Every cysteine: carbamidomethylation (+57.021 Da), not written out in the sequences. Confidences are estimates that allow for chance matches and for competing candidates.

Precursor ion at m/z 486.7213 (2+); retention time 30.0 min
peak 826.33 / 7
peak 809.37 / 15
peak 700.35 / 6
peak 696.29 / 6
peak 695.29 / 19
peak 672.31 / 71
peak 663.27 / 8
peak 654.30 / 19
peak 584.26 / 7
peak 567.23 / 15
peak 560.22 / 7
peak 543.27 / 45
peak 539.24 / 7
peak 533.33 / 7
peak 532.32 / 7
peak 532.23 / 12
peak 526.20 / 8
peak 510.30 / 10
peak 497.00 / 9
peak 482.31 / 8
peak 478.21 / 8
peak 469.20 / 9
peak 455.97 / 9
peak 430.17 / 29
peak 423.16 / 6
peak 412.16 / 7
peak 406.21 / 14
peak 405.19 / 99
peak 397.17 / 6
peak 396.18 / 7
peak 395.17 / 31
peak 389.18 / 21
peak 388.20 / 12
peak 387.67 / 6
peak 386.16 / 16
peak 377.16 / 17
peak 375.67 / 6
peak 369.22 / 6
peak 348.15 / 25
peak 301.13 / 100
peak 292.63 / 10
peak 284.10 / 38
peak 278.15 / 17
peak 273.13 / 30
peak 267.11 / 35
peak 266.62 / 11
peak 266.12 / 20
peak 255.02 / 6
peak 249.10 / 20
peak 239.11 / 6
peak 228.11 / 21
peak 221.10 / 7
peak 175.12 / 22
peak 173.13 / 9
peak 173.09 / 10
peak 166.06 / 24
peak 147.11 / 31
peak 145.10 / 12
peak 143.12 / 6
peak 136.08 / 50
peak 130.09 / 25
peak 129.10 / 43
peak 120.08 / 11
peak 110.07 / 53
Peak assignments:
- y1, 147.11
- y2, 278.15
- y3, 406.21
- y4, 543.27
- y5, 672.31
- y6, 809.37
- y6 2+, 405.19
- b2, 301.13
- b3, 430.17
- b4, 567.23
- b5, 695.29
- b5 2+, 348.15
- b6, 826.33
- y1-H2O, 129.10
- y1-NH3, 130.09
- y3-H2O, 388.20
- y3-NH3, 389.18
- y5-H2O, 654.30
- y6-H2O 2+, 396.18
- b3-H2O, 412.16
- a2, 273.13
- a4, 539.24
- precursor-NH3 2+, 478.21
- internal-HE-CO, 239.11
- internal-HE-H2O, 249.10
- internal-HQ, 266.12
- internal-HE, 267.11
- internal-EHQ-H2O, 377.16
- internal-EHQ, 395.17
- internal-HQM, 397.17
- internal-HEHQ, 532.23
- immonium H, 110.07
- immonium Y, 136.08
Suggested sequence: YHEHQMK
Estimated confidence: very strong, 99%
Other possibilities: nothing close
Mods: none
Precursor mass error: -0.3 ppm
Share of listed intensity explained: 74%
Cleavages seen: 6 of 6
Source protein: Serine protease HTRA4 (HTRA4, P83105)
Precursor neutral mass: 971.428 Da

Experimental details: Sample species: Homo sapiens. Fragmentation: HCD.